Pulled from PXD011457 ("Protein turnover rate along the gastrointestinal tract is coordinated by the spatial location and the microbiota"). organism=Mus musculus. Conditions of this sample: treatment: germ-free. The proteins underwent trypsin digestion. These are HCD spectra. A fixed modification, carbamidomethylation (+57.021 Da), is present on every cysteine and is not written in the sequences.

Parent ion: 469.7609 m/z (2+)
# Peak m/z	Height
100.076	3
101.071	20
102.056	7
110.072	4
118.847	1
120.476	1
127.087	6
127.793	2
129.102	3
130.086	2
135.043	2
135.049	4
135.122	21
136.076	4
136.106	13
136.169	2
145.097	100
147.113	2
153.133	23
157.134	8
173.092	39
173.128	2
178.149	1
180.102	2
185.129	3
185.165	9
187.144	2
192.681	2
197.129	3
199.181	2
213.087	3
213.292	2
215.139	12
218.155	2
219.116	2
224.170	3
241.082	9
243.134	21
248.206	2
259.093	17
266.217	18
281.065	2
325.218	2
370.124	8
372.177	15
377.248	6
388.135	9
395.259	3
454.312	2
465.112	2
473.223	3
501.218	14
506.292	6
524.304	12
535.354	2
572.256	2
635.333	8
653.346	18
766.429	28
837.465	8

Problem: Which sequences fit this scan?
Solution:
1) TALEEEIK[+6.0201], probability 99%

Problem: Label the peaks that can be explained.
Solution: 145.097 = a2, 173.092 = b2, 766.429 = y6, 153.133 = y1, 135.122 = y1-H2O, 243.134 = LE internal, 266.217 = y2, 653.346 = y5, 259.093 = EE internal, 372.177 = LEE internal, 501.218 = LEEE internal, 136.106 = y1-NH3, 524.304 = y4, 215.139 = LE-CO internal, 241.082 = EE-H2O internal, 388.135 = EEE internal, 635.333 = y5-H2O, 157.134 = AL-CO internal, 837.465 = y7, 370.124 = EEE-H2O internal, 102.056 = E immonium, 377.248 = y3-H2O, 506.292 = y4-H2O, 185.129 = AL internal, 395.259 = y3, 248.206 = y2-H2O

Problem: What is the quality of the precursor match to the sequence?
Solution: That is an error of +0.9 ppm, since the calculated m/z is 469.7605.